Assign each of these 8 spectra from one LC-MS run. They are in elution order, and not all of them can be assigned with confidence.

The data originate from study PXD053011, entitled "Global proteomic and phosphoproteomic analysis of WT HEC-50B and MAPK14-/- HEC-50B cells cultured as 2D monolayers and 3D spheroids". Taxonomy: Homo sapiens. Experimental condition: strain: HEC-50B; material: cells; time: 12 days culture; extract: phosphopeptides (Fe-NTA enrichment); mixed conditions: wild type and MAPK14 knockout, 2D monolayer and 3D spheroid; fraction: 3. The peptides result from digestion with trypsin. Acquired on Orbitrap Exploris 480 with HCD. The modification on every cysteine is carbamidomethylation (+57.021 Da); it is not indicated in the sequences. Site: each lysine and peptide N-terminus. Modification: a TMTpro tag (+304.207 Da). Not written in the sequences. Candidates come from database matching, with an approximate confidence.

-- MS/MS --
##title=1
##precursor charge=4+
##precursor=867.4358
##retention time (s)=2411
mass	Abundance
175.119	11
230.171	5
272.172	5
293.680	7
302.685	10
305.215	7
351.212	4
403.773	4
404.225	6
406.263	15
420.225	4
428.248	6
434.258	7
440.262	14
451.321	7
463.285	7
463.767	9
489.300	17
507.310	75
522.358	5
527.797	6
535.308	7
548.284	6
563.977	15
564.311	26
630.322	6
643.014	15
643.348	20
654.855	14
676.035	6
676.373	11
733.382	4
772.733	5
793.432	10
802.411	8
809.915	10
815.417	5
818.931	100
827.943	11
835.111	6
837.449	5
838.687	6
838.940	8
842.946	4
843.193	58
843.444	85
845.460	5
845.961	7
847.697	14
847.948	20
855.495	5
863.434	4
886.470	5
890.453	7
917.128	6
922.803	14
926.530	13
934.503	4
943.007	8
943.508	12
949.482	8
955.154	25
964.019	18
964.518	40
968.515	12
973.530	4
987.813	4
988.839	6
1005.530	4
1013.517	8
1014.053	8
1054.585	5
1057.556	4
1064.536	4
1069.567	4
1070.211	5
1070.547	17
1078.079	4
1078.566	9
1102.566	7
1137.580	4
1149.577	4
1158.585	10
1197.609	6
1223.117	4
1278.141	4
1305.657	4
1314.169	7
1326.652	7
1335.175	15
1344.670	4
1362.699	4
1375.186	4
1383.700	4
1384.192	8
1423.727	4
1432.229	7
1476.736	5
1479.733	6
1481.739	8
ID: TTPPPGAQCEVPAS[+79.9663]PQRPSRPGALPEQTR
Match confidence: 0.99
Calculated mass: 3465.7149 Da
Precursor mass error: -0.2 ppm
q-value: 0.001
Source protein: Polyadenylate-binding protein-interacting protein 1 (PAIP1, Q9H074)
Ions assigned: 507.310 b2; 964.518 y18-H3PO4++ isotope; 564.311 y15+++ isotope; 964.019 y18-H3PO4++; 489.300 b2-H2O; 406.263 b1; 563.977 y15+++; 654.855 y12++; 926.530 b7; 968.515 y9; 175.119 y1; 305.215 intact tag; 845.961 y15++ isotope; 404.225 y3; 630.322 y5; 548.284 internal-PPPGAQ; 1054.585 b8; 855.495 b6; 845.460 y15++; 1078.079 y20-H3PO4++; 420.225 internal-PPPGA; 1064.536 b27+++; 842.946 prec-H3PO4++++

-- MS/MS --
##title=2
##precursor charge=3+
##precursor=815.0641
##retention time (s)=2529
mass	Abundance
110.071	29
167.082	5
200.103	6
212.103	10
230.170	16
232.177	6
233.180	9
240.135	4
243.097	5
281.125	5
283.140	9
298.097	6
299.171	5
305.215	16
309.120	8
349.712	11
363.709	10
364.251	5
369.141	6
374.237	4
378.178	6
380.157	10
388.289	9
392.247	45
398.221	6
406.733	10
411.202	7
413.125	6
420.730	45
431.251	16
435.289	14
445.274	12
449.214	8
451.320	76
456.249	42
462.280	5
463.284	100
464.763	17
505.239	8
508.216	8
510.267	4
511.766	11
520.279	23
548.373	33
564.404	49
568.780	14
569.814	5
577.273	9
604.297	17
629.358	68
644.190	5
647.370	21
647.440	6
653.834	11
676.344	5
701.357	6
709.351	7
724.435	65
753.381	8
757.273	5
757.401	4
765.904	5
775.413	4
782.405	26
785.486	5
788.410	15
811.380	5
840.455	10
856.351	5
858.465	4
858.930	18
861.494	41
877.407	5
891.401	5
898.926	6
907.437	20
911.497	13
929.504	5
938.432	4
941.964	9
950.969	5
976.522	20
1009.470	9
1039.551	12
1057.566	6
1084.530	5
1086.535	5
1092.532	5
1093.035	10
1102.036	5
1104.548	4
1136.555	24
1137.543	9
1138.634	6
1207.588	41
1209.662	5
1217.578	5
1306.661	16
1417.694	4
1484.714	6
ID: SAPS[+79.9663]PNAQVACDHCLK
Match confidence: 0.99
Calculated mass: 2442.1682 Da
Precursor mass error: +0.9 ppm
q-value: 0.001
Source protein: E3 ubiquitin/ISG15 ligase TRIM25 (TRIM25, Q14258)
Ions assigned: 463.284 b2; 451.320 y1; 629.358 b4-H3PO4; 724.435 y3; 564.404 y2; 392.247 b1; 861.494 y4; 1207.588 y7; 110.071 Imm-H; 782.405 prec-H3PO4+++; 1136.555 y6; 976.522 y5; 858.930 y12++; 604.297 y7++; 1306.661 y8; 305.215 intact tag; 431.251 y4++; 435.289 a2; 568.780 y6++; 911.497 b7-H3PO4; 445.274 b2-H2O; 1039.551 b8-H3PO4; 653.834 y8++; 840.455 b6-H3PO4; 212.103 internal-PN; 941.964 y14-H3PO4++; 283.140 internal-PNA; 1009.470 b7; 753.381 y10++; 411.202 internal-PNAQ; 709.351 y9-NH3++; 1484.714 b12-H3PO4; 413.125 internal-CDH; 298.097 internal-HC; 200.103 internal-AQ; 1209.662 b10-H3PO4; 891.401 b14-H3PO4++; 299.171 internal-AQV; 364.251 a1; 510.267 internal-PNAQV; 938.432 b6; 1417.694 y9-NH3

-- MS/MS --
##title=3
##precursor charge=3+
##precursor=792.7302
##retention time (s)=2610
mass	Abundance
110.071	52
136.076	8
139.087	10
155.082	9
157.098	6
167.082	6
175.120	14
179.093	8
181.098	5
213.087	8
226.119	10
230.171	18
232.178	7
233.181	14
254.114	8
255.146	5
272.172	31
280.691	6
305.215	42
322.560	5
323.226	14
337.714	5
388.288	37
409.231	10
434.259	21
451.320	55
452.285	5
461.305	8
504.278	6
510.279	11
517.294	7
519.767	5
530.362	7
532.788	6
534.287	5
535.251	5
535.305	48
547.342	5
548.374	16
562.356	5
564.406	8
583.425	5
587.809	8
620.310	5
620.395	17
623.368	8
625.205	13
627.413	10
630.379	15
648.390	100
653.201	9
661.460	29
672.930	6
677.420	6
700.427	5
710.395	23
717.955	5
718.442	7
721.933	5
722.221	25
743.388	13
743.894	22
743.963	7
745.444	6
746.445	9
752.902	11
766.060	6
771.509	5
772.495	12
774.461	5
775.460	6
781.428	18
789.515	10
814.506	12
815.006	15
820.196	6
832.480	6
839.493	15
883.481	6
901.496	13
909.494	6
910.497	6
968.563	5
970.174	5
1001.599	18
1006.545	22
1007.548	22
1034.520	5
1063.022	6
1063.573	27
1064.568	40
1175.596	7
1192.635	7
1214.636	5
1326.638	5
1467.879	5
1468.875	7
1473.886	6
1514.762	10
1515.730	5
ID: ETLPSS[+79.9663]PSQGPQASITHPR with an M+2 precursor
Match confidence: 0.80
Other candidates: ETLPSSPS[+79.9663]QGPQASITHPR with an M+2 precursor 0.10
Source protein: Dachshund homolog 1 (DACH1, Q9UI36)
Ions assigned, assuming the first: 648.390 b3; 110.071 Imm-H; 535.305 b2; 305.215 intact tag; 1064.568 y10 isotope; 272.172 y2; 1063.573 y10; 710.395 y6; 1007.548 y9 isotope; 1006.545 y9; 434.259 b1; 781.428 y7; 620.395 a3; 630.379 b3-H2O; 175.120 y1; 901.496 b6-H3PO4; 510.279 y4; 409.231 y3; 746.445 b4 isotope; 587.809 y11-NH3++; 623.368 y5; 517.294 b2-H2O; 832.480 b5; 910.497 y8 isotope; 909.494 y8; 745.444 b4; 255.146 y2-NH3

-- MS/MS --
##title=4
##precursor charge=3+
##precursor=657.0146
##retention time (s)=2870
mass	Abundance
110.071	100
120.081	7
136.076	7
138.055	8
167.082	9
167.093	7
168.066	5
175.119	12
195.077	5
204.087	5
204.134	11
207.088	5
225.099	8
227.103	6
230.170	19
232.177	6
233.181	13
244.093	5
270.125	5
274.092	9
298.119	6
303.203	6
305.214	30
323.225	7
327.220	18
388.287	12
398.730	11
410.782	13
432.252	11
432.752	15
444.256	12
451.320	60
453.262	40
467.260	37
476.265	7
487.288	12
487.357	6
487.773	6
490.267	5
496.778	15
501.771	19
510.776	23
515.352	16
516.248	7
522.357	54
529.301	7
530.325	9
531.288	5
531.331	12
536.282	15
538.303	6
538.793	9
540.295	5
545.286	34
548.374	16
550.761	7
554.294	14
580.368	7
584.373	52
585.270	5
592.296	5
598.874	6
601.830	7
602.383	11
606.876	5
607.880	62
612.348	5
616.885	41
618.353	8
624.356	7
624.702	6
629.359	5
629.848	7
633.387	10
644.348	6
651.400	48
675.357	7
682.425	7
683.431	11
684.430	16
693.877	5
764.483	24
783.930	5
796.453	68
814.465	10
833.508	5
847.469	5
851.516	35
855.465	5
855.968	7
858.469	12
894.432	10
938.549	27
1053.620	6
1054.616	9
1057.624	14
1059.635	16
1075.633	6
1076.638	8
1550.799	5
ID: PLS[+79.9663]PDHSSLEAK
Match confidence: 0.99
Calculated mass: 1968.0215 Da
Precursor mass error: +0.3 ppm
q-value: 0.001
Source protein: Nestin (NES, P48681)
Ions assigned: 110.071 Imm-H; 796.453 b5-H3PO4; 451.320 y1; 522.357 y2; 584.373 b3-H3PO4; 651.400 y3; 467.260 b6-H3PO4++; 851.516 y5; 305.214 intact tag; 938.549 y6; 764.483 y4; 510.776 b7-H3PO4++; 515.352 b2; 554.294 b8-H3PO4++; 633.387 y3-H2O; 894.432 b5; 225.099 internal-HS; 675.357 b10-H3PO4++; 624.356 prec-H3PO4+++; 516.248 b6++; 550.761 b7-H2O++; 529.301 y7-H2O++; 487.357 a2; 538.303 y7++; 644.348 y9++; 207.088 internal-HS-H2O; 833.508 y5-H2O

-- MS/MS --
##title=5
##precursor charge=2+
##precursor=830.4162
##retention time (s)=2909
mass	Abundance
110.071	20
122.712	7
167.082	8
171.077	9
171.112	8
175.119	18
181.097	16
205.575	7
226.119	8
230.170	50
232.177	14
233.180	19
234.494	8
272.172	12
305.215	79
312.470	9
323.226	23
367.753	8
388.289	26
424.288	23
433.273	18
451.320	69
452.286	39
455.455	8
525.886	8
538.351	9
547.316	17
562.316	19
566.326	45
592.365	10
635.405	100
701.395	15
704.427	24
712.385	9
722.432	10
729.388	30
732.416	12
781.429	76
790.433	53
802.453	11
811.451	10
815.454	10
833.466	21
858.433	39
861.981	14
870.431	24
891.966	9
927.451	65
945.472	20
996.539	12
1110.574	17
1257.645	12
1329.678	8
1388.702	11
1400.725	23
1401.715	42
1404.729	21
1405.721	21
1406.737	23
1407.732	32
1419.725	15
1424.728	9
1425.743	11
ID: FNYES[+79.9663]PSK
Match confidence: 0.99
Calculated mass: 1658.8202 Da
Precursor mass error: -1.4 ppm
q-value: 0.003
Source protein: Zinc finger transcription factor Trps1 (TRPS1, Q9UHF7)
Ions assigned: 635.405 y3; 305.215 intact tag; 781.429 prec-H3PO4++; 451.320 y1; 927.451 b5-H3PO4; 566.326 b2; 858.433 b4; 452.286 b1; 729.388 b3; 704.427 y4-H3PO4; 424.288 a1; 833.466 y5-H3PO4; 1110.574 y7-H3PO4; 701.395 a3; 996.539 y6-H3PO4; 538.351 y2

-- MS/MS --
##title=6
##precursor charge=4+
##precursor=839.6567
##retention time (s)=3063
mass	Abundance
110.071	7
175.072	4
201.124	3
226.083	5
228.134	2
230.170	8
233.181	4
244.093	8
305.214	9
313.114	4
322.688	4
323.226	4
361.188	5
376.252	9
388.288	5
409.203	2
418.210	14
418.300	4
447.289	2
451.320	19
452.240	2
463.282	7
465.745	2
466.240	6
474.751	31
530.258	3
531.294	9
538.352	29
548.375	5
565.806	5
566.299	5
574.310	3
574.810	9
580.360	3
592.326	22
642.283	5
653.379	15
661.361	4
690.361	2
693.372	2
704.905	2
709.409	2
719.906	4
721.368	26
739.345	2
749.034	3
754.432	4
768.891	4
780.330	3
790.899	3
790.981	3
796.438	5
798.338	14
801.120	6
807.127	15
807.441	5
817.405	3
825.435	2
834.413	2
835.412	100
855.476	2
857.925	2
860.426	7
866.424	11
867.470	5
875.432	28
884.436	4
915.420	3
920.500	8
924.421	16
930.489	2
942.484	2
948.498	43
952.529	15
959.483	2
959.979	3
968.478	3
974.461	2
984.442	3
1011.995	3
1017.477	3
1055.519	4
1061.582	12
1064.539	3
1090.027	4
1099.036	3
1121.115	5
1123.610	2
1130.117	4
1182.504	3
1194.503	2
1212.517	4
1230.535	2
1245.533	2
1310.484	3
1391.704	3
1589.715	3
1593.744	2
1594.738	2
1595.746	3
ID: ASEENLLSS[+79.9663]SSVPSADRDSSPTTN[+0.9840]SK
Match confidence: 0.90
Calculated mass: 3354.5961 Da
Precursor mass error: +0.5 ppm
Source protein: Eukaryotic translation initiation factor 4E transporter (EIF4ENIF1, Q9NRA8)
Ions assigned: 835.412 b5; 948.498 b6; 538.352 y2; 875.432 y14-H2O++; 721.368 b4; 592.326 b3; 451.320 y1; 653.379 y3; 952.529 y6; 1061.582 b7; 305.214 intact tag; 376.252 b1; 920.500 a6; 244.093 internal-EN; 463.282 b2; 642.283 internal-PSADRD; 226.083 internal-EN-H2O; 754.432 y4; 1055.519 y18-H3PO4++; 175.072 internal-SS; 884.436 y14++; 817.405 b5-H2O; 574.310 b3-H2O; 1099.036 y19-H3PO4++; 1391.704 b11-H3PO4; 968.478 y16-H2O++; 1011.995 y17-H2O++; 201.124 internal-LS; 690.361 y10-H2O++; 855.476 y5; 693.372 a4; 228.134 internal-NL; 930.489 b6-H2O

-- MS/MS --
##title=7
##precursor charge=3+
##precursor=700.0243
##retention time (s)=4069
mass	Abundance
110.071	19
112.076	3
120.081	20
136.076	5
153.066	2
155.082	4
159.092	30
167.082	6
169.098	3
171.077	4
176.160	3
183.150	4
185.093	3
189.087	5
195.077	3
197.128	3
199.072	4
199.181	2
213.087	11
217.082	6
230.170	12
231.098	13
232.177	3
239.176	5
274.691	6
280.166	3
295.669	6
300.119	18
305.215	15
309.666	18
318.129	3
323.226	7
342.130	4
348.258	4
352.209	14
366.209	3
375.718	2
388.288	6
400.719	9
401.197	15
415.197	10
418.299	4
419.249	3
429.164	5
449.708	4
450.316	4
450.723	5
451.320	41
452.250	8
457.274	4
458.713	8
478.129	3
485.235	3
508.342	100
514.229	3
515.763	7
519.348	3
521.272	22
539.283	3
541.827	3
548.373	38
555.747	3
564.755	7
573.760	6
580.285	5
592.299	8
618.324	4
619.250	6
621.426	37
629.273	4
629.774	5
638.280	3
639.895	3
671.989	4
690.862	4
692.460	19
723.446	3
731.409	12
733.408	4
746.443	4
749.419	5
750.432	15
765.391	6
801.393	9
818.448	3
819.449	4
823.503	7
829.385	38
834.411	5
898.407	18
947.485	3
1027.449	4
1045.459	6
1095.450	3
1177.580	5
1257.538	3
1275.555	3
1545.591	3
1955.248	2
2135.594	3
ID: M[+15.9949]S[+79.9663]PLSETEMALGK
Match confidence: 0.99
Calculated mass: 2097.0384 Da
Precursor mass error: +6.0 ppm
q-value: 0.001
Source protein: Microtubule-associated protein 4 (MAP4, P27816)
Ions assigned: 508.342 y2; 451.320 y1; 829.385 b4; 621.426 y3; 521.272 b2-H3PO4; 692.460 y4; 898.407 b5-H2O; 300.119 internal-SET-H2O; 305.215 intact tag; 731.409 b4-H3PO4; 801.393 a4; 452.250 b1; 823.503 y5; 619.250 b2; 1045.459 b6; 765.391 b4-CH4SO; 1177.580 b8-H3PO4; 618.324 b3-H3PO4; 1027.449 b6-H2O; 318.129 internal-SET; 818.448 b5-H3PO4; 1257.538 b8-H2O; 947.485 b6-H3PO4; 1275.555 b8

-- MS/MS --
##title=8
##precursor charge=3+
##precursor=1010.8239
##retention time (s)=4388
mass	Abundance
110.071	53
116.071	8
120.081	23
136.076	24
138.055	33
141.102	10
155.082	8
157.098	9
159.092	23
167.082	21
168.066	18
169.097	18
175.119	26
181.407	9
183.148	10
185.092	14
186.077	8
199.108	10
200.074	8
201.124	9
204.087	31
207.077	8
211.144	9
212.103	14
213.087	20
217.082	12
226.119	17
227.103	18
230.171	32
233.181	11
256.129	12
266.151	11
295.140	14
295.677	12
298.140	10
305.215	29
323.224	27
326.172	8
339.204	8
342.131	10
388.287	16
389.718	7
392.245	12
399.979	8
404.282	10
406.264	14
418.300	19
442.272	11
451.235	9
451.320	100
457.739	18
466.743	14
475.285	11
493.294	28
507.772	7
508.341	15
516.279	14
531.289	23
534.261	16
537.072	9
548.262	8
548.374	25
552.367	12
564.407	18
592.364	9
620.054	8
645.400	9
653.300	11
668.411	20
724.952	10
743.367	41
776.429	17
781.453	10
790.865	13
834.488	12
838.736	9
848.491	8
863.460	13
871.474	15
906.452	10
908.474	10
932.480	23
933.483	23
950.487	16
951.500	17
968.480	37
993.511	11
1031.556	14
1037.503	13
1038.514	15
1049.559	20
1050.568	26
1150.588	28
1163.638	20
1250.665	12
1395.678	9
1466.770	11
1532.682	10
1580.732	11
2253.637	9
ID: TSPWSSVISDTSEVIS[+79.9663]PQPDEVQR with an M+2 precursor
Match confidence: 0.98
Calculated mass: 3027.4399 Da
Source protein: C2 domain-containing protein 3 (C2CD3, Q4AC94)
Ions assigned: 743.367 y6; 968.480 y8; 305.215 intact tag; 1150.588 y10-H3PO4; 493.294 b2; 175.119 y1; 1050.568 b7 isotope; 531.289 y4; 159.092 Imm-W; 933.483 b6-H2O isotope; 932.480 b6-H2O; 1049.559 b7; 776.429 b4; 950.487 b6; 1038.514 y9-H3PO4 isotope; 1031.556 b7-H2O; 406.264 b1; 1037.503 y9-H3PO4; 863.460 b5; 266.151 y4++; 475.285 b2-H2O; 342.131 internal-PDE